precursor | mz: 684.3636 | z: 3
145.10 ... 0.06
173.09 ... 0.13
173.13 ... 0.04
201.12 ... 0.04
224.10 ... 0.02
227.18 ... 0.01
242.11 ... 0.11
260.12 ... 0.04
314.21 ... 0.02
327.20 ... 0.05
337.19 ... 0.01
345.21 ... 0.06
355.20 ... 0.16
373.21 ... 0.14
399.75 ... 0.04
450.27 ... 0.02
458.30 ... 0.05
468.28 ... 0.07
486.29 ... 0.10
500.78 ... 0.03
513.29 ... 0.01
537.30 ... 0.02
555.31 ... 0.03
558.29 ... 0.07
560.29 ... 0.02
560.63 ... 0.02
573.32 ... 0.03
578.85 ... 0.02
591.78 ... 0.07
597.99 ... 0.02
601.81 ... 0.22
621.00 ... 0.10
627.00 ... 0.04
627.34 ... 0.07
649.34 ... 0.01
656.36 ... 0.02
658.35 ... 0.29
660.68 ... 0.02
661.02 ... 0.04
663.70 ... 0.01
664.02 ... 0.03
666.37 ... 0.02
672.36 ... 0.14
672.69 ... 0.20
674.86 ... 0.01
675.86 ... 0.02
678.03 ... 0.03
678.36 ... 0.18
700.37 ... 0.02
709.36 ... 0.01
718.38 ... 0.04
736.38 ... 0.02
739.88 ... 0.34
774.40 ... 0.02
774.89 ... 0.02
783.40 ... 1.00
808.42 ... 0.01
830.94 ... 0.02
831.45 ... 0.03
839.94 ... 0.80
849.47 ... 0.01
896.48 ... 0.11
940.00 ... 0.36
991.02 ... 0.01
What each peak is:
m/z 399.75: y7^2+
m/z 500.78: y9^2+
m/z 558.29: y10^2+
m/z 601.81: y11^2+
m/z 658.35: y12^2+
m/z 739.88: y13^2+
m/z 783.40: y14^2+
m/z 839.94: y15^2+
m/z 896.48: y16^2+
m/z 597.99: y16^3+
m/z 940.00: y17^2+
m/z 627.00: y17^3+
m/z 660.68: y18^3+
m/z 173.09: b2
m/z 260.12: b3
m/z 373.21: b4
m/z 486.29: b5
m/z 573.32: b6
m/z 736.38: b7
m/z 849.47: b8
m/z 649.34: y12-H2O^2+
m/z 774.40: y14-H2O^2+
m/z 830.94: y15-H2O^2+
m/z 242.11: b3-H2O
m/z 355.20: b4-H2O
m/z 468.28: b5-H2O
m/z 555.31: b6-H2O
m/z 718.38: b7-H2O
m/z 145.10: a2
m/z 345.21: a4
m/z 458.30: a5
m/z 678.36: prec-H2O^3+
m/z 173.13: internal SI-CO
m/z 201.12: internal SI
m/z 227.18: internal IL
m/z 314.21: internal SIL
m/z 627.34: y17^3+ 13C
m/z 661.02: y18^3+ 13C
m/z 774.89: y14-H2O^2+ 13C
m/z 831.45: y15-H2O^2+ 13C
Rank 1: ATSILSYLSDSDLRGPSLR (0.99)
Modifications: none | Formula: C88H147N25O31 | Monoisotopic mass: 2050.0695 Da | Error: -0.2 ppm | Matched intensity: 85%

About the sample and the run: Recorded for this sample: run type: standard. The fragments were produced by HCD. Material: synthetic peptides.